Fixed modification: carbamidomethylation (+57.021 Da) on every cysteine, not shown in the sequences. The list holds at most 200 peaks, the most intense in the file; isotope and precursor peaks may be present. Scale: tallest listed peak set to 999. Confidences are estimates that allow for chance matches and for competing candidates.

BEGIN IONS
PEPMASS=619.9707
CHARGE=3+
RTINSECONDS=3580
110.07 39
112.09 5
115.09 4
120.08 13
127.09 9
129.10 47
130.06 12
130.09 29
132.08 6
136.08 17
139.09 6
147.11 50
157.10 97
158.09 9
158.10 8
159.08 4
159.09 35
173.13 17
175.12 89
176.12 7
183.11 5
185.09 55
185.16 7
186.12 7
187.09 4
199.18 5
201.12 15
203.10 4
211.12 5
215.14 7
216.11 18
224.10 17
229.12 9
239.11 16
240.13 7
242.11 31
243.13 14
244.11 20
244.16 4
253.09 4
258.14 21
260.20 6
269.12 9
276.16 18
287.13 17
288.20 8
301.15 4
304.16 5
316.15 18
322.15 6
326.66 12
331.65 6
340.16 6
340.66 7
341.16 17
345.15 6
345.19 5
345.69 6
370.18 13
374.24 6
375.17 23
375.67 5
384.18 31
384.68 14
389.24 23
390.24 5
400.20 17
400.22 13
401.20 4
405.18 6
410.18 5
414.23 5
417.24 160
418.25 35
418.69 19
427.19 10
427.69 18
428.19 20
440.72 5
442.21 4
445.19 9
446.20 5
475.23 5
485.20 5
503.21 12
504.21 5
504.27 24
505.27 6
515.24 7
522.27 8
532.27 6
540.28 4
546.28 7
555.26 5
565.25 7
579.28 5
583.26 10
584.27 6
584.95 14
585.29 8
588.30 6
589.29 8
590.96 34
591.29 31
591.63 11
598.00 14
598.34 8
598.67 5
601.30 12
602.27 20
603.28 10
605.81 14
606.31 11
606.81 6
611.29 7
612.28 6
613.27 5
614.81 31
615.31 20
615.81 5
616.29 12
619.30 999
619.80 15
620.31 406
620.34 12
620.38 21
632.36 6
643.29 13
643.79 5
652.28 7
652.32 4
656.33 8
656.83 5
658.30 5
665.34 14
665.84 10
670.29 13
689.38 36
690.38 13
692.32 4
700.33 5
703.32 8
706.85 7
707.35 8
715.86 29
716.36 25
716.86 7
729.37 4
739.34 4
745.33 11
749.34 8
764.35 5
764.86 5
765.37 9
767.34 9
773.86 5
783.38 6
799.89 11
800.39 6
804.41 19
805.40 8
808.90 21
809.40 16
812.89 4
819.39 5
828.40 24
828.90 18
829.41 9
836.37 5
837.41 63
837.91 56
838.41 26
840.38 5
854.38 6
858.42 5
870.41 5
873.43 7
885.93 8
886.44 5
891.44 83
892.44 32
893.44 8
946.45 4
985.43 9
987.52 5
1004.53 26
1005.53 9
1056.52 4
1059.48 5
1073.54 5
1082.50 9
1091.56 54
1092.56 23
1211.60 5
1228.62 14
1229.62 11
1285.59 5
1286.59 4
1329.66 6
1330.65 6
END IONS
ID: SPGWTTHSISDGKDLEK
P(correct): 99%
Theoretical neutral mass: 1856.8905 Da; Backbone bonds with an ion: 16 of 16; Protein's organism: Homo sapiens; Measured neutral mass: 1856.890 Da
Matched peaks: 110.07: Imm-H | 129.10: y1-H2O | 130.09: y1-NH3 | 147.11: y1 | 157.10: a2 | 158.10: a2 13C | 159.09: Imm-W | 173.13: internal-SI-CO | 183.11: internal-SI-H2O | 185.09: b2 | 186.12: internal-GK | 201.12: internal-SI | 203.10: internal-TT | 211.12: internal-TH-CO | 215.14: internal-LE-CO | 216.11: internal-GW-CO | 224.10: b3-H2O | 229.12: internal-DL | 239.11: internal-TH | 242.11: b3 | 243.13: internal-LE | 244.11: internal-GW | 258.14: y2-H2O | 276.16: y2 | 301.15: internal-DGK | 316.15: internal-ISD | 322.15: internal-TTH-H2O | 340.16: internal-TTH | 341.16: internal-PGW | 345.15: internal-GWT | 345.19: y6 2+ | 375.17: b7-H2O 2+ | 375.67: b7-H2O 2+ 13C | 384.18: b7 2+ | 384.68: b7 2+ 13C | 389.24: y3 | 390.24: y3 13C | 400.20: a4 | 401.20: a4 13C | 410.18: b4-H2O | 414.23: internal-GKDL | 418.69: b8-H2O 2+ | 427.19: internal-TTHS | 427.69: b8 2+ | 428.19: b4 | 442.21: internal-PGWT | 475.23: b9-H2O 2+ | 504.27: y4 | 505.27: y4 13C | 546.28: y10 2+ | 590.96: y16 3+ | 591.29: y16 3+ 13C | 591.63: y16 3+ 13C2 | 605.81: y11-H2O 2+ | 606.31: y11-H2O 2+ 13C | 606.81: y11-H2O 2+ 13C2 | 612.28: b6-H2O | 614.81: y11 2+ | 615.31: y11 2+ 13C | 615.81: y11 2+ 13C2 | 632.36: y5 | 656.33: y12-H2O 2+ | 656.83: y12-H2O 2+ 13C | 665.34: y12 2+ | 665.84: y12 2+ 13C | 689.38: y6 | 690.38: y6 13C | 706.85: y13-H2O 2+ | 707.35: y13-NH3 2+ | 715.86: y13 2+ | 716.36: y13 2+ 13C | 716.86: y13 2+ 13C2 | 749.34: b7-H2O | 767.34: b7 | 799.89: y14-H2O 2+ | 800.39: y14-H2O 2+ 13C | 804.41: y7 | 805.40: y7 13C | 808.90: y14 2+ | 809.40: y14 2+ 13C | 828.40: y15-H2O 2+ | 828.90: y15-H2O 2+ 13C | 829.41: y15-H2O 2+ 13C2 | 836.37: b8-H2O | 837.41: y15 2+ | 837.91: y15 2+ 13C | 838.41: y15 2+ 13C2 | 854.38: b8 | 873.43: y8-H2O | 885.93: y16 2+ | 886.44: y16 2+ 13C | 891.44: y8 | 892.44: y8 13C | 893.44: y8 13C2 | 1004.53: y9 | 1005.53: y9 13C | 1073.54: y10-H2O | 1091.56: y10 | 1092.56: y10 13C | 1228.62: y11 | 1229.62: y11 13C | 1329.66: y12 | 1330.65: y12 13C

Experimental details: Source species: Homo sapiens. Sample details: clinical group: histologically normal; time: adult; material: testis; extract: SDS-PAGE gel protein fractionation; method: gel fractionation, LTQ Orbitrap Elite; fraction: 17. The experiment used HCD for fragmentation.